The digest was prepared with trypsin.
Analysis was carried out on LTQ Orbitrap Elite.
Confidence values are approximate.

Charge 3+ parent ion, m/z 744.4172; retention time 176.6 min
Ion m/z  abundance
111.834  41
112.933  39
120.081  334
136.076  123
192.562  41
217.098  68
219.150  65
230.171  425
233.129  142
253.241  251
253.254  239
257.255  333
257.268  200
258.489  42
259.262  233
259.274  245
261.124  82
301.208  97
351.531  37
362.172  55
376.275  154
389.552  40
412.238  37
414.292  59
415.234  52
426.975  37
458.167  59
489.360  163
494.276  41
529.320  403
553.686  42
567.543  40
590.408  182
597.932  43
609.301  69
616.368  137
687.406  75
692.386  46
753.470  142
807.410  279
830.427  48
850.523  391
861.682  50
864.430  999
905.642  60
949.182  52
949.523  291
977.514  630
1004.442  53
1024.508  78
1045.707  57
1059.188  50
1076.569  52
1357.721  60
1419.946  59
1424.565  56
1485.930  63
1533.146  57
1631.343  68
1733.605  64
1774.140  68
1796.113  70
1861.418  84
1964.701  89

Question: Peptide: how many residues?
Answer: It contains 16 residues.

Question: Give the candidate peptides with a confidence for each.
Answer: (tmt)-ALDYDGLVFSAPYTLK(tmt)
Conf.: 99%
Could also be: n/a

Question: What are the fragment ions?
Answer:
* 120.081 = imm(F)
* 136.076 = imm(Y)
* 230.171 = tag ion
* 233.129 = internal-PY-CO
* 261.124 = internal-PY
* 301.208 = b1
* 362.172 = internal-PYT
* 376.275 = y1
* 414.292 = b2
* 489.360 = y2
* 529.320 = b3
* 590.408 = y3
* 692.386 = b4
* 753.470 = y4
* 807.410 = b5
* 850.523 = y5
* 864.430 = b6
* 949.523 = a7
* 977.514 = b7